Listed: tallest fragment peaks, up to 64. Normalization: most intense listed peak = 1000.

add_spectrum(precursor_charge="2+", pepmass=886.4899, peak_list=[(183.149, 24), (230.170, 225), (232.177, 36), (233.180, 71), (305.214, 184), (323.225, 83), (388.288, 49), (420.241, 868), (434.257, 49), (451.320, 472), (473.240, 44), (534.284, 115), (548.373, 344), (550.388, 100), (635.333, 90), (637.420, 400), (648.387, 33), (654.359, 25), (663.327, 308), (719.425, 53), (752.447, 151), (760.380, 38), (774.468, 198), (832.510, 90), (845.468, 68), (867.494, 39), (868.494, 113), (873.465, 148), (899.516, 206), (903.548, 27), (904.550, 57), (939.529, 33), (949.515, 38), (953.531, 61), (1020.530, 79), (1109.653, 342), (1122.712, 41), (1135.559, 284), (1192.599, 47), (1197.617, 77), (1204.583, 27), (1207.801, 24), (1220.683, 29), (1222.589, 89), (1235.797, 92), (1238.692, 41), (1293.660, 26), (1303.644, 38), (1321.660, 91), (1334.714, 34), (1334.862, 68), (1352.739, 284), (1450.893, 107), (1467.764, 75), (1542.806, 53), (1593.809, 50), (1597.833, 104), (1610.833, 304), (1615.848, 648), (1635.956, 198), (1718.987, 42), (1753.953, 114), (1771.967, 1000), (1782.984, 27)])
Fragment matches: y1 +K(tmtpro) 451.320, y2 +V 550.388, y3 +S 637.420, y4 +D 752.447, y5 +F 899.516, y7 +PI 1109.653, y8 +E 1238.692, y9 +N 1352.739, b1 +(tmtpro)-N(deam) 420.241, b2 +N 534.284, b3 +E 663.327, b4 +P 760.380, b5 +I 873.465, b6 +F 1020.530, b7 +D 1135.559, b8 +S 1222.589, b9 +V 1321.660, y8-18 1220.683, b8-18 1204.583, b9-18 1303.644, a3 635.333, a5 845.468, a9 1293.660, precursor 1771.967, internal PIFD 473.240, intact tag 305.214
Proposed sequence: (tmtpro)-N(deam)NEPIFDSVK(tmtpro) (confidence 0.99)
Mods: a TMTpro tag on the N-terminus, deamidation on N1 and a TMTpro tag on K10
Precursor mass error: +0.2 ppm
Backbone bonds with an ion: 9 of 9
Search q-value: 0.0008
Measured neutral mass: 1770.965 Da

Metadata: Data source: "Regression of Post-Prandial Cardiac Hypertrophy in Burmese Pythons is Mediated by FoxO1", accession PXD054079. The sample originates from Python bivittatus. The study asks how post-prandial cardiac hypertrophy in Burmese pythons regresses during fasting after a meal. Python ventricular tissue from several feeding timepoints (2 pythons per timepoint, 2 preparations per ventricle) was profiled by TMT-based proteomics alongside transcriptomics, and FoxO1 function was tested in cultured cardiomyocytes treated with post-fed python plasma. Protease for the digest: trypsin. What were the spectra measured on? Q Exactive HF-X. The peak lists were processed by MaxQuant, which moves fragments of known charge to their 1+ m/z.